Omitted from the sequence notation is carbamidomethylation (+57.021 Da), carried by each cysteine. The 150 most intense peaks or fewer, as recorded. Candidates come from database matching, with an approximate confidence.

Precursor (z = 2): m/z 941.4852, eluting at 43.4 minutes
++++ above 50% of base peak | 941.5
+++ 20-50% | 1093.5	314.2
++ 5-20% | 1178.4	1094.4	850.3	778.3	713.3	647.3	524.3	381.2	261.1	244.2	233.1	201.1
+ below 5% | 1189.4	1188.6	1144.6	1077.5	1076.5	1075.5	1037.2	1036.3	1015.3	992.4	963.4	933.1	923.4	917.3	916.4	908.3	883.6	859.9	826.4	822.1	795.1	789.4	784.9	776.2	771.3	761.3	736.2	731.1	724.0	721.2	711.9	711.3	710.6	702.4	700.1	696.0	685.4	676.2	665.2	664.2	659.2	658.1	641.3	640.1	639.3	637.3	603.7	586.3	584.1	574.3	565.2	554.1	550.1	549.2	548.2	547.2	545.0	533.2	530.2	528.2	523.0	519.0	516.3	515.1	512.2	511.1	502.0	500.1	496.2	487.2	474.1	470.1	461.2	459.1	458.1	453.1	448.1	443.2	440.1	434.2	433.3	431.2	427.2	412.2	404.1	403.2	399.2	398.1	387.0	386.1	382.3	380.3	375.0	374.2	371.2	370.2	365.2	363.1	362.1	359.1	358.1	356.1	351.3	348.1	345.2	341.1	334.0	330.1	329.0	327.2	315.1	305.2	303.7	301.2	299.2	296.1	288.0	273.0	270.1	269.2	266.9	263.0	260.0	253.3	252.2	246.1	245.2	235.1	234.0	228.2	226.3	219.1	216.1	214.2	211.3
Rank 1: SLLFSQLGGAFNHEHPK
Estimated confidence: 99%
Next best: none
Molecular formula: C86H128N24O24 | Theoretical neutral mass: 1880.9533 Da | Backbone bonds with an ion: 9 of 16 | Taxon: Bacillus subtilis | Measured neutral mass: 1880.956 Da
Peak annotations: 244.2 = y(2), 381.2 = y(3), 647.3 = y(5), 761.3 = y(6), 1093.5 = y(10), 201.1 = b(2), 314.2 = b(3), 461.2 = b(4), 548.2 = b(5), 789.4 = b(7), 363.1 = y(3)-H2O, 1075.5 = y(10)-H2O, 1188.6 = y(11)-H2O, 296.1 = b(3)-H2O, 443.2 = b(4)-H2O, 530.2 = b(5)-H2O, 771.3 = b(7)-H2O, 433.3 = a(4), 382.3 = y(3) M+1, 1094.4 = y(10) M+1

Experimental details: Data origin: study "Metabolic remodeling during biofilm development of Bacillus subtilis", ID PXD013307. Species: Bacillus subtilis subsp. subtilis NCIB 3610 = ATCC 6051 = DSM 10. Recorded for this sample: strain: NCIB 3610; material: pellicle biofilm cells; time: 28 h. The digesting enzyme was trypsin. The data were collected using HCD fragmentation. The fragment scans are low resolution (about ±0.5 m/z).